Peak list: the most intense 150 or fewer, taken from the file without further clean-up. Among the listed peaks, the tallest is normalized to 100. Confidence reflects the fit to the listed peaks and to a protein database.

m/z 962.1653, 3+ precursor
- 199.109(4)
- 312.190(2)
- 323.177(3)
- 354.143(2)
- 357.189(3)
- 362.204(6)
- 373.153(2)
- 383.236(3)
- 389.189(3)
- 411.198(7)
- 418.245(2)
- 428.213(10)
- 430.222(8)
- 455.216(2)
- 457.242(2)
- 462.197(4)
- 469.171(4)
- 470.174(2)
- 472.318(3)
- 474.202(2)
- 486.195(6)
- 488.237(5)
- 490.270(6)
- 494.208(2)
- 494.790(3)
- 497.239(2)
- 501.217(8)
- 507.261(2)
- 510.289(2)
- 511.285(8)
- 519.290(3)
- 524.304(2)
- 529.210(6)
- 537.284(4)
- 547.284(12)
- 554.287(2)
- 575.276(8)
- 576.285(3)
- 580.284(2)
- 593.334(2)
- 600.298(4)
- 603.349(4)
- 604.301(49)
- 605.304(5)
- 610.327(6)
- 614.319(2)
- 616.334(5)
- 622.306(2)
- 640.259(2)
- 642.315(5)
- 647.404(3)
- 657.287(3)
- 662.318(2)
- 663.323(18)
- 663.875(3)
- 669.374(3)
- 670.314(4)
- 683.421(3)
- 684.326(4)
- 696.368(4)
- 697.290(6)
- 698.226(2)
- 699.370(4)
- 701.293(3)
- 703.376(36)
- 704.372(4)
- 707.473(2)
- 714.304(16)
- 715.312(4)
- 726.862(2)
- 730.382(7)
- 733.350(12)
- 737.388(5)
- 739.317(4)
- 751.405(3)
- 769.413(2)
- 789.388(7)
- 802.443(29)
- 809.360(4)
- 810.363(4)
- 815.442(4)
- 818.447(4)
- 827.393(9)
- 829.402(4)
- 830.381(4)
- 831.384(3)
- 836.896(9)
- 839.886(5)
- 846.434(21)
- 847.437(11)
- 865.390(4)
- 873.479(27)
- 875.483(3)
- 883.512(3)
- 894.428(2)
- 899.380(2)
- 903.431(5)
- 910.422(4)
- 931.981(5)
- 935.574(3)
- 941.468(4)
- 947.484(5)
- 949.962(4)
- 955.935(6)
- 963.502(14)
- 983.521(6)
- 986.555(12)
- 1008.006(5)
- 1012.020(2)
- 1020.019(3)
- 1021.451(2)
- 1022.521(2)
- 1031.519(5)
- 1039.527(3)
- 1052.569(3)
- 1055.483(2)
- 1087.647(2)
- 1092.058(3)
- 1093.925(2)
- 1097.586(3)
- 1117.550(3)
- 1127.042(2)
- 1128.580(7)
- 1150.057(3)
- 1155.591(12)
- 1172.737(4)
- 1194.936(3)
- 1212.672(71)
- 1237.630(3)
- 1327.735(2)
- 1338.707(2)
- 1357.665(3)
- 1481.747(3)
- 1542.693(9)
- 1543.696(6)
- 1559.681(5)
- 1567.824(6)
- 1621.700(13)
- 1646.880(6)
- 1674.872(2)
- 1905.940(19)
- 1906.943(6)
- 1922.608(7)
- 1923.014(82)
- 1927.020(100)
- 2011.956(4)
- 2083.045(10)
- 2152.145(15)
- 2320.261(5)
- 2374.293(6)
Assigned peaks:
y4 362.204
y5 490.270
y6 547.284
y7 604.301
y8 703.376
y9 802.443
y10 873.479
y11 986.555
y13 1212.672
y21++ 1020.019
y22 2152.145
y24++ 1155.591
b4 428.213
b5 575.276
b6 662.318
b7 733.350
b8 846.434
b10 1031.519
b20 2083.045
y12-H2O 1097.586
b8-NH3 829.402
b15-NH3 1542.693
a8 818.447
int(DLPQ[Deamidated]) 455.216
int(QDAF) 462.197
int(PQ[Deamidated]IAV) 510.289
y7 iso1 605.304
b8 iso1 847.437
b15-NH3 iso1 1543.696
ID: LQDAFSAIGQNADLDLPQ[Deamidated]IAVVGGQSAGK, probable
Modified residues: deamidation on Q18
Chemical formula: C125H202N34O44
Theoretical neutral mass: 2883.4614 Da
Error: +4.4 ppm
Intensity explained: 36%
Bonds covered: 15 of 28
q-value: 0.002
Protein: Dynamin-1 (Dnm1, P39053)
Protein positions: 16-44
Neutral mass: 2883.474 Da
Stretches of unproven order: L1-A4, G9-Q10, N11-L16, P17-Q18, S26-K29

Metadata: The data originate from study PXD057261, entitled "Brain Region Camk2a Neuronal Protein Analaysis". Derived from Mus musculus. Camk2a+ excitatory neurons in mice were labelled in vivo with a cell-type-specific BONCAT tool (mutant PheRS expressed under Camk2a-Cre), brain regions were dissected, and labelled nascent proteins were enriched and analysed by LC-MS. These runs compare cortex from a BONCAT transgenic mouse with a wild-type background control to identify labelled neuronal proteins. Sample conditions: extract: BONCAT-labelled protein enrichment (DBCO beads). Cleaved with trypsin. What were the spectra measured on? timsTOF Pro.